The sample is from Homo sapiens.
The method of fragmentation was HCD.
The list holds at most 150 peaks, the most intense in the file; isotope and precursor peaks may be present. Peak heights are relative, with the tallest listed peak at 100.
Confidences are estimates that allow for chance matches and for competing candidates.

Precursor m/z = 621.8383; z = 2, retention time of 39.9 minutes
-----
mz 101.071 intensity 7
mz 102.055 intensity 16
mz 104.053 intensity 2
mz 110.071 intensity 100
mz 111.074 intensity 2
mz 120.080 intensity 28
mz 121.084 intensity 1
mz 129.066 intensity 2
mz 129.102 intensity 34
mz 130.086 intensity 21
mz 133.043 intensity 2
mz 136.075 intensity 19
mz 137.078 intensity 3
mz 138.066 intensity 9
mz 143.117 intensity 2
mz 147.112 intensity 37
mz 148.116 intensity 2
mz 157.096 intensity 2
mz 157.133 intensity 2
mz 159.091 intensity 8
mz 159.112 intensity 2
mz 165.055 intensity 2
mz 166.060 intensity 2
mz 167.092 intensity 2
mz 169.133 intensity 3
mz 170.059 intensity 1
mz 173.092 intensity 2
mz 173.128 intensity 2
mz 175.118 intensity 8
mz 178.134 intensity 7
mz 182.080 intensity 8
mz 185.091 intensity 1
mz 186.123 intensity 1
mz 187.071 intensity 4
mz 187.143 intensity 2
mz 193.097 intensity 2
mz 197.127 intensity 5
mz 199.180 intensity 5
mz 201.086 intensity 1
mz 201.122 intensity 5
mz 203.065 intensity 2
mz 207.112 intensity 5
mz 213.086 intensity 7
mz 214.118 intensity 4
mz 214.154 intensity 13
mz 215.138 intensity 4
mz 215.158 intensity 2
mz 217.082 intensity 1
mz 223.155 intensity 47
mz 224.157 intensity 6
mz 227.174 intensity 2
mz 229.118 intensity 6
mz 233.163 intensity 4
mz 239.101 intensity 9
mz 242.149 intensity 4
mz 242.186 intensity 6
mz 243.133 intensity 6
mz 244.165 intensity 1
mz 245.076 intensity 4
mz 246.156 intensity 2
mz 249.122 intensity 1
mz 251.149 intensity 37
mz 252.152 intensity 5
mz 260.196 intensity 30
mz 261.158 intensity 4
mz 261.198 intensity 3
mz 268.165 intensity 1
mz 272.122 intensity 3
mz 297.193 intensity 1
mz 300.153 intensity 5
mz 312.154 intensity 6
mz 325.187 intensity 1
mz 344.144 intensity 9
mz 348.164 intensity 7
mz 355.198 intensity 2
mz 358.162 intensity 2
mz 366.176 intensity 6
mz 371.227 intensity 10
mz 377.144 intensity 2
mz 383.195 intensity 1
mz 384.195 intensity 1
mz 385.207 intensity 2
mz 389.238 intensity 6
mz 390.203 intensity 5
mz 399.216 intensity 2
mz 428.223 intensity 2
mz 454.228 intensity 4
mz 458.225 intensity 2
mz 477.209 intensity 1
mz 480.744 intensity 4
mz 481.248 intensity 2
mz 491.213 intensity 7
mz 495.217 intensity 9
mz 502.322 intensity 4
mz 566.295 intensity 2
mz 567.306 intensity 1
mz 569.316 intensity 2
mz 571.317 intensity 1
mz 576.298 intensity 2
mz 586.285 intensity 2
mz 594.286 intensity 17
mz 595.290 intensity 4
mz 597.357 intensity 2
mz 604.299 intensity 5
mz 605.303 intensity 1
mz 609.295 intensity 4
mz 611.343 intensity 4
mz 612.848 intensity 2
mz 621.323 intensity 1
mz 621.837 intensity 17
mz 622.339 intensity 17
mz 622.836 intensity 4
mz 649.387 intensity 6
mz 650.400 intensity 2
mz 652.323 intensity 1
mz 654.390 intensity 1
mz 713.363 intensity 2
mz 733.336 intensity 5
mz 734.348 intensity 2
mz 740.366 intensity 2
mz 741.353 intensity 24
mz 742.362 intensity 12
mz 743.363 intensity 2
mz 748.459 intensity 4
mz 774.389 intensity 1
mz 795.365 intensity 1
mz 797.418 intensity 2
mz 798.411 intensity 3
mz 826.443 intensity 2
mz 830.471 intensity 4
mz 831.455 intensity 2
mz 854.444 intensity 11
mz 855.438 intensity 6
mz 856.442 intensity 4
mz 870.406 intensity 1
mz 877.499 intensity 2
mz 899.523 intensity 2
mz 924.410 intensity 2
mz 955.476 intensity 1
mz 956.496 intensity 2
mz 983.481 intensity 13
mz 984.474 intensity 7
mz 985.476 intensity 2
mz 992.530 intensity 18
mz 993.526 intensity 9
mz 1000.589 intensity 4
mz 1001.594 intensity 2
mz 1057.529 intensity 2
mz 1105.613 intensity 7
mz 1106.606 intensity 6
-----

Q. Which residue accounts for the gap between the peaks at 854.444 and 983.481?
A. The residue matching the gap of 129.037 is glutamate (E), residue mass 129.043.

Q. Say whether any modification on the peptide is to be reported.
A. Negative.

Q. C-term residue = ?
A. Lysine, K.

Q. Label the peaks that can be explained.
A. 102.055 (immonium E); 110.071 (immonium H); 111.074 (immonium H M+1); 120.080 (immonium F); 121.084 (immonium F M+1); 129.102 (y1-H2O); 130.086 (y1-NH3); 147.112 (y1); 148.116 (y1 M+1); 201.122 (int(LD-CO)); 215.138 (int(LE-CO)); 217.082 (int(DE-CO)); 223.155 (a2); 224.157 (a2 M+1); 229.118 (int(LD)); 233.163 (int(FL-CO)); 242.186 (y2-H2O); 243.133 (int(LE)); 245.076 (int(DE)); 251.149 (b2); 252.152 (b2 M+1); 260.196 (y2); 261.158 (int(FL)); 261.198 (y2 M+1); 344.144 (int(DEV)); 348.164 (b3-H2O); 358.162 (int(LDE)); 366.176 (b3); 371.227 (y3-H2O); 389.238 (y3); 390.203 (int(FLE)); 477.209 (b4-H2O); 491.213 (int(DEVF)); 495.217 (b4); 502.322 (y4); 566.295 (a5); 594.286 (b5); 595.290 (b5 M+1); 621.837 (parent++); 622.339 (parent++ M+1); 622.836 (parent++ M+2); 649.387 (y5); 713.363 (a6); 741.353 (b6); 742.362 (b6 M+1); 743.363 (b6 M+2); 748.459 (y6); 826.443 (a7); 854.444 (b7); 877.499 (y7); 983.481 (b8); 992.530 (y8); 993.526 (y8 M+1); 1105.613 (y9)

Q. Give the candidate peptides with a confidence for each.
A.
* HLDEVFLELK (prob. 99%)